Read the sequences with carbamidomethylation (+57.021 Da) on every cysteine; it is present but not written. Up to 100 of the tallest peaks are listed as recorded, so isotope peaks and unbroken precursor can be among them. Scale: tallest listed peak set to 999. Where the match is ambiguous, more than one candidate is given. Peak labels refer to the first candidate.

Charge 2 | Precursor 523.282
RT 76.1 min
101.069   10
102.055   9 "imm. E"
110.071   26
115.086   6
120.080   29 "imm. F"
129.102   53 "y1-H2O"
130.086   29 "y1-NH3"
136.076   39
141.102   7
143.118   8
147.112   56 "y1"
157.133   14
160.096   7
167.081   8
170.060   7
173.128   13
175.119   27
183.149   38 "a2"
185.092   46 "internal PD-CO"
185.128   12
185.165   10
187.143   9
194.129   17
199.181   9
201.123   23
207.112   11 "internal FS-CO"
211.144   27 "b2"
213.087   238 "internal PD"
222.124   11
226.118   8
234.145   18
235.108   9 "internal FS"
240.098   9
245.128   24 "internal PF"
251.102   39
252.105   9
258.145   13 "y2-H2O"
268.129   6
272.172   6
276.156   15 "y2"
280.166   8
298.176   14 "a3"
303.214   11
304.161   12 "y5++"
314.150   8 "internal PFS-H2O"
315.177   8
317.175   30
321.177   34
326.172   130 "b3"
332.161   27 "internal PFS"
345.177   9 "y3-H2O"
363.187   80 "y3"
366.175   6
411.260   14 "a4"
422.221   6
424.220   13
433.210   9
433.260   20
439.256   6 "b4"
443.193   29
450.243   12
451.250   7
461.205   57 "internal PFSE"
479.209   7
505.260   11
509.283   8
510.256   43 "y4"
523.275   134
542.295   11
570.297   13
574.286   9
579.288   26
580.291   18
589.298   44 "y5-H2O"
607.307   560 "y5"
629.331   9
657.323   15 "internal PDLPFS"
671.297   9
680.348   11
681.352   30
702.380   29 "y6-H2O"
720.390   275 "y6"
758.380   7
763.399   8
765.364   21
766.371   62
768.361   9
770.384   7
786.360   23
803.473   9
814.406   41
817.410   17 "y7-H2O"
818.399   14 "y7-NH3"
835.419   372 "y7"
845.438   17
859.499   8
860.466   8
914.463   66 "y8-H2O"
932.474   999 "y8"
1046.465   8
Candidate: IPDLPFSEK - 99%
Formula: C49H76N10O15
Monoisotopic mass: 1044.5492 Da
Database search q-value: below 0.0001
Protein match: Uncharacterized protein (g.37955, A0A1B6GYM4)
Residues whose order the peaks leave open: none

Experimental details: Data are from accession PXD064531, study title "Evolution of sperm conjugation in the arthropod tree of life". The sample: organism: Cuerna striata; material: spermatostyles (pooled from several males); extract: SDS-PAGE gel slice, in-gel tryptic digest; fraction: gel slice 2. Cleaved with trypsin. Instrument used: Orbitrap Fusion Lumos.